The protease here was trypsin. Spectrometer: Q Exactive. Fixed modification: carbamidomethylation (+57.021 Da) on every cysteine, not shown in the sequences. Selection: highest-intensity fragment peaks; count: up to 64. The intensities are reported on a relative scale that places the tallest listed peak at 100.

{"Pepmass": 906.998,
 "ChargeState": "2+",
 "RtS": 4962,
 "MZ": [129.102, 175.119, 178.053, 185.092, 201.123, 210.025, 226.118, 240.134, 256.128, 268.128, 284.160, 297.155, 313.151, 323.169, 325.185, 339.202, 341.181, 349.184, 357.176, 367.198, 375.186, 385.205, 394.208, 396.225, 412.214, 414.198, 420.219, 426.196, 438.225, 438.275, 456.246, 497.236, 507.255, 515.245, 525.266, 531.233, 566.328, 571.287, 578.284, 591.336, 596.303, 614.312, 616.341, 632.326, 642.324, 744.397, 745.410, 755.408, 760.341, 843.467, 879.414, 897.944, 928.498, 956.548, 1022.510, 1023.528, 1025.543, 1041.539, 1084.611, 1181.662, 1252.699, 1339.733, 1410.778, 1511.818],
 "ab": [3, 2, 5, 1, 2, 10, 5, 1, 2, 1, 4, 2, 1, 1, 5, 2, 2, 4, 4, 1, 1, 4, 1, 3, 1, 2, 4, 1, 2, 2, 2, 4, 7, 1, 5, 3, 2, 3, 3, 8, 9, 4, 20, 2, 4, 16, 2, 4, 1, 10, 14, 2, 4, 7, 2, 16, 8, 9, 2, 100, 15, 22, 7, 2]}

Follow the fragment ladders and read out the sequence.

For precursor m/z 906.998 and charge 2+: neutral mass 1811.981 Da.

The y ions, taken from the C-terminus, build up from water plus a proton (19.018):
y1 175.119: +156.101 = R
y3 349.184: +174.065 = a gap consistent with S + S
y4 420.219: +71.035 = A
y6 616.341: +196.122 = a gap (could be P + V, in either order)
y7 744.397: +128.056 = Q
y8 843.467: +99.070 = V
y9 956.548: +113.081 = L/I
y10 1084.611: +128.063 = Q
y11 1181.662: +97.051 = P
y12 1252.699: +71.037 = A
y13 1339.733: +87.034 = S
y14 1410.778: +71.045 = A
y15 1511.818: +101.040 = T
Last y -> MH+ (whole peptide): 301.17 = a gap that this step does not resolve

b ions, from the N-terminus, starting at a proton (1.007):
b2 201.123: +200.116 = a gap (could be L/I + S, or T + V, in either order)
b 632.326: +431.203 = a gap that this step does not resolve

Joining the ladders at b 201.123 and y 1511.818: 101.06 = T

Together the steps give {200.116}TTASAPQLVQ{196.122}A{174.065}R, with each open stretch written as its mass. L stands for leucine or isoleucine, which have the same mass.

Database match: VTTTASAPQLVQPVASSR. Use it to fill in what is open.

Gap 200.116 -> VT (200.116)
Gap 196.122 -> PV (196.121)
Gap 174.065 -> SS (174.064)
The whole peptide comes to 1811.974 Da, against 1811.981 measured.

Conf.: secure
Explained peaks:
m/z 1181.662: y11
m/z 1339.733: y13
m/z 616.341: y6
m/z 744.397: y7
m/z 1252.699: y12
m/z 843.467: y8
m/z 591.336: y11^2+
m/z 956.548: y9
m/z 1410.778: y14
m/z 325.185: int VQP
m/z 226.118: int PQ
m/z 420.219: y4
m/z 349.184: y3
m/z 385.205: b4-H2O
m/z 284.160: b3-H2O
m/z 614.312: b7-H2O
m/z 396.225: int QPVA
m/z 297.155: int APQ
m/z 339.202: int PQL
m/z 456.246: b5-H2O
m/z 1084.611: y10
m/z 175.119: y1
m/z 201.123: b2
m/z 256.128: int SAP
m/z 566.328: int PQLVQ
m/z 632.326: b7
m/z 1511.818: y15
m/z 375.186: int TTTA